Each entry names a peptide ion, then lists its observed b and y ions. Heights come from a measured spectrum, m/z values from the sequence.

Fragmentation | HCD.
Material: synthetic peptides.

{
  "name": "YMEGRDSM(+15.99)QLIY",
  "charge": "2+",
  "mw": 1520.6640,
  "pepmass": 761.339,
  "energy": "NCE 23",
  "mz": [182.081, 295.111, 295.165, 424.154, 493.689, 557.718, 614.260, 637.276, 670.802, 986.371, 1098.525, 1114.429, 1227.513, 1340.597],
  "intensity": [54, 43, 174, 22, 11, 500, 1000, 22, 283, 54, 22, 152, 413, 33],
  "assignment": ["y1", "b2", "y2", "b3", "b8++", "b9++", "b10++", "b5", "b11++", "b8", "y9", "b9", "b10", "b11"]
}

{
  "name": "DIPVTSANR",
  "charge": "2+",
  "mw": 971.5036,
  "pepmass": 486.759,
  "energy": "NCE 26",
  "mz": [229.118, 326.171, 360.199, 372.704, 447.231, 548.279, 647.347, 744.400],
  "intensity": [50, 10, 10, 1000, 50, 400, 90, 340],
  "assignment": ["b2", "b3", "y3", "y7++", "y4", "y5", "y6", "y7"]
}

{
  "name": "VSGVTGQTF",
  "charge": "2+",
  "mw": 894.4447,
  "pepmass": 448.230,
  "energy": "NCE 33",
  "mz": [166.086, 267.134, 501.267, 629.325, 730.373],
  "intensity": [1000, 420, 250, 260, 110],
  "assignment": ["y1", "y2", "b6", "b7", "b8"]
}

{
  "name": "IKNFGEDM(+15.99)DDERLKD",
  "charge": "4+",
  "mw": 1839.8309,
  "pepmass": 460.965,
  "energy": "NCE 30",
  "mz": [134.045, 242.186, 262.140, 266.166, 330.687, 345.184, 346.490, 356.229, 384.833, 388.201, 402.698, 445.714, 519.232, 531.325, 576.590, 576.745, 641.267, 660.367, 669.778, 743.312, 775.394, 800.333, 890.421],
  "intensity": [230, 240, 170, 80, 1000, 60, 70, 150, 60, 260, 90, 320, 500, 100, 890, 870, 210, 220, 360, 180, 210, 180, 290],
  "assignment": ["y1", "b2", "y2", "y4++", "y5++", "b6++", "y8+++", "b3", "y9+++", "y6++", "b7++", "y7++", "y8++", "y4", "y14+++", "y9++", "y10++", "y5", "y11++", "y12++", "y6", "y13++", "y7"]
}

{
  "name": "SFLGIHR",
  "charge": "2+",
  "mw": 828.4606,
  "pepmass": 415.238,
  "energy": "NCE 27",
  "mz": [175.119, 235.108, 241.645, 298.187, 312.178, 348.192, 371.722, 405.213, 425.262, 482.283, 595.367, 742.436],
  "intensity": [110, 470, 30, 290, 110, 30, 70, 30, 80, 970, 1000, 20],
  "assignment": ["y1", "b2", "y4++", "y5++", "y2", "b3", "y6++", "b4", "y3", "y4", "y5", "y6"]
}

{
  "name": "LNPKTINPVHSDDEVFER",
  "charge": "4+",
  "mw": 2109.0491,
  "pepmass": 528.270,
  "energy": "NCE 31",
  "mz": [175.119, 226.119, 228.134, 275.653, 304.162, 451.230, 550.298, 554.330, 567.247, 595.964, 616.781, 628.315, 665.307, 666.329, 679.341, 716.365, 722.329, 778.871, 780.886, 794.368, 829.394, 893.442, 909.395, 996.427, 1133.486, 1232.554, 1329.607],
  "intensity": [230, 110, 500, 20, 190, 1000, 230, 150, 440, 150, 40, 730, 430, 240, 150, 90, 260, 120, 200, 140, 650, 190, 130, 440, 340, 20, 70],
  "assignment": ["y1", "y3++", "b2", "y4++", "y2", "y3", "y4", "b5", "y9++", "y15+++", "y10++", "y16+++", "y11++", "y17+++", "y5", "b13++", "y12++", "y13++", "b14++", "y6", "y14++", "y15++", "y7", "y8", "y9", "y10", "y11"]
}

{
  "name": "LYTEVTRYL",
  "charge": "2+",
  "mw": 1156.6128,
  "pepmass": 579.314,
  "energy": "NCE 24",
  "mz": [132.102, 277.155, 295.165, 378.202, 432.235, 441.240, 451.266, 507.245, 513.766, 522.772, 552.314, 606.313, 651.382, 780.425, 863.462, 881.473, 1026.526, 1044.536],
  "intensity": [20, 320, 60, 80, 120, 130, 50, 30, 130, 40, 220, 20, 250, 220, 120, 1000, 40, 80],
  "assignment": ["y1", "b2", "y2", "b3", "b7++", "y7++", "y3", "b4", "b8++", "y8++", "y4", "b5", "y5", "y6", "b7", "y7", "b8", "y8"]
}